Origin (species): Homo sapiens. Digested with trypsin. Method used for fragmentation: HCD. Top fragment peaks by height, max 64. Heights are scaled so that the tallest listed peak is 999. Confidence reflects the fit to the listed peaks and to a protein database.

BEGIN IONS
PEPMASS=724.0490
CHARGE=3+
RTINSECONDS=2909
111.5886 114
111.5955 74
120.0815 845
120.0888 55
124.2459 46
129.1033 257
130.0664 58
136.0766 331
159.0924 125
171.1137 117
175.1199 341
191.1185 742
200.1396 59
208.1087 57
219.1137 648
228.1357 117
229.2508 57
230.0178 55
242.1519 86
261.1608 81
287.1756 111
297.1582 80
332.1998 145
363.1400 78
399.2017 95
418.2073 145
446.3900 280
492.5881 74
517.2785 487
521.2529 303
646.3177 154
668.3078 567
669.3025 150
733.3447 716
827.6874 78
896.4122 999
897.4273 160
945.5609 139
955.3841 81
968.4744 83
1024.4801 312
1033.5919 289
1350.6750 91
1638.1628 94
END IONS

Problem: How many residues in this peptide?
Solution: Residues: 18.

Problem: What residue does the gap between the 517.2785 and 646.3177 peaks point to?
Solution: Difference 129.0392, in line with glutamate (E) (residue mass 129.0426).

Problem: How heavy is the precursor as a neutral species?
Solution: Mass (neutral) 2169.125 Da, computed as (m/z − 1.00728) × 3.

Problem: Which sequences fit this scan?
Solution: AFLFNKVVNLQYSEVQDR, probability 99%

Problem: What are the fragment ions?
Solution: 120.0815 Imm-F | 136.0766 Imm-Y | 175.1199 y1 | 191.1185 a2 | 200.1396 internal NL-CO | 219.1137 b2 | 228.1357 internal NL | 242.1519 internal LQ | 261.1608 internal FL | 332.1998 b3 | 418.2073 y3 | 517.2785 y4 | 646.3177 y5 | 733.3447 y6 | 896.4122 y7 | 1024.4801 y8 | 1033.5919 b9 | 1350.6750 y11

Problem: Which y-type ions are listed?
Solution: y1, y3, y4, y5, y6, y7, y8 and y11.

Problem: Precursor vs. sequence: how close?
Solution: The calculated m/z comes out at 724.0479, for an error of +1.5 ppm.

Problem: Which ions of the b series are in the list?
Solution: b2, b3 and b9.